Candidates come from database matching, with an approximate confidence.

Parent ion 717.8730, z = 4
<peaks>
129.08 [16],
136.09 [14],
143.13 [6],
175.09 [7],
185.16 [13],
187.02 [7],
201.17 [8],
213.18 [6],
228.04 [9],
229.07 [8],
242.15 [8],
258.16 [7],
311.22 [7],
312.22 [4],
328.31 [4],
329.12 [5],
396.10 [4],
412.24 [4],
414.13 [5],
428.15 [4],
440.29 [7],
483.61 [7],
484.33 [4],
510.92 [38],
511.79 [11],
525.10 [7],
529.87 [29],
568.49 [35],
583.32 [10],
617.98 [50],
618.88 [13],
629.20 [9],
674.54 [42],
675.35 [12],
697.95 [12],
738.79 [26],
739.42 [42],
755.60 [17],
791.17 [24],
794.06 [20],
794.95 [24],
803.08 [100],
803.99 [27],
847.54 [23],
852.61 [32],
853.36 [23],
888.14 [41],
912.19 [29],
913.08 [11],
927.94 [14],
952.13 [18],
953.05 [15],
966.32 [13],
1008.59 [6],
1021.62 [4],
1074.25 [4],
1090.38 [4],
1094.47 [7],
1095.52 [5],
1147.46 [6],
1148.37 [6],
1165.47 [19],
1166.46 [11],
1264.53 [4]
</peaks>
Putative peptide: SGPGDEFYLQAVQELVDSALAHRIPR - very strong
Modifications: none
Mass error: +2.2 ppm
Matched intensity: 54%
Fragment annotation: 136.09 immonium Y | 175.09 y1 | 242.15 b3 | 396.10 b5-H2O | 414.13 b5 | 510.92 y9 2+ | 525.10 b6-H2O | 568.49 y10 2+ | 583.32 b11 2+ | 617.98 y11 2+ | 674.54 y12 2+ | 738.79 y13 2+ | 794.06 y14-H2O 2+ | 803.08 y14 2+ | 852.61 y15 2+ | 888.14 y16 2+ | 927.94 y25 3+ | 952.13 y17 2+ | 966.32 b9 | 1008.59 y18 2+ | 1090.38 y19 2+ | 1094.47 b10 | 1095.52 b10 isotope | 1147.46 b11-H2O | 1165.47 b11 | 1166.46 b11 isotope | 1264.53 b12

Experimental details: Peptides were generated by digestion with trypsin. Instrument: Orbitrap Fusion, HCD. Fragments were measured at unit resolution, so match them within 0.5 m/z.